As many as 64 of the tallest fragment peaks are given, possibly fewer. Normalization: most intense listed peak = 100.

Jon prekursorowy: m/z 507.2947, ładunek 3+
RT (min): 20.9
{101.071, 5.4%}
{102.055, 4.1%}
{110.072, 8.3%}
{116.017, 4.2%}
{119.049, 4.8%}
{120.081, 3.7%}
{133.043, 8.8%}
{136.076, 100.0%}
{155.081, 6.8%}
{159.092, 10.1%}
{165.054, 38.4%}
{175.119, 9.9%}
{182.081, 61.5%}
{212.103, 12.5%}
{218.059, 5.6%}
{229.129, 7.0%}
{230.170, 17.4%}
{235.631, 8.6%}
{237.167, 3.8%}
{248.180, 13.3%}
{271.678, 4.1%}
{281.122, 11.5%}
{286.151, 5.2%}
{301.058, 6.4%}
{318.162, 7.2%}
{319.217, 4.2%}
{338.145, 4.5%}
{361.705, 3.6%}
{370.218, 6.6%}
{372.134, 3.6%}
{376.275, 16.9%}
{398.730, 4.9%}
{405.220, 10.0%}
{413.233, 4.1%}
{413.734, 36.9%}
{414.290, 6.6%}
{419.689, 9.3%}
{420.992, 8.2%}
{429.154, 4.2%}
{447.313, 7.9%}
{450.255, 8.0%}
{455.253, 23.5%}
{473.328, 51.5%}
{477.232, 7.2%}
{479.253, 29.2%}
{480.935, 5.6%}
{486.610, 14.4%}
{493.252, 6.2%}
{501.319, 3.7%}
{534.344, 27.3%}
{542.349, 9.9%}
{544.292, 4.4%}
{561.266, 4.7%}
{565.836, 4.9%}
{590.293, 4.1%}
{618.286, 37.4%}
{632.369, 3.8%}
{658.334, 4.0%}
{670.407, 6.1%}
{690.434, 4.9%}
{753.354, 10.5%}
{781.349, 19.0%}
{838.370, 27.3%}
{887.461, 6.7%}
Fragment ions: 376.275 y1 +K[TMT6plex], 447.313 y2 +A, 534.344 y3 +S, 690.434 y5 +GV, 414.290 b2 +[TMT6plex]-IA, 542.349 b3 +Q, 670.407 b4 +Q, 887.461 b6 +C[Carbamidomethyl]G, 101.071 Imm-Q, 133.043 Imm-C(cam), 230.170 tag ion
Ranking:
* [TMT6plex]-IAQQC[Carbamidomethyl]GVSAK[TMT6plex] (strong)
Calculated monoisotopic mass: 1518.8594 Da | Matched intensity: 14% | Cleavages seen: 8 of 9 | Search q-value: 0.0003 | Precursor neutral mass: 1518.862 Da | Order not shown by the fragments: I1-A2

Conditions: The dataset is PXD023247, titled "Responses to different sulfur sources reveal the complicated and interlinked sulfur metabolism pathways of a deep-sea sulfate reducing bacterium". The sample was sourced from Oceanidesulfovibrio marinus. Experimental condition: run type: fraction series; strain: CS1; material: cells. Proteolysis: trypsin. Acquired on Q Exactive Plus with HCD.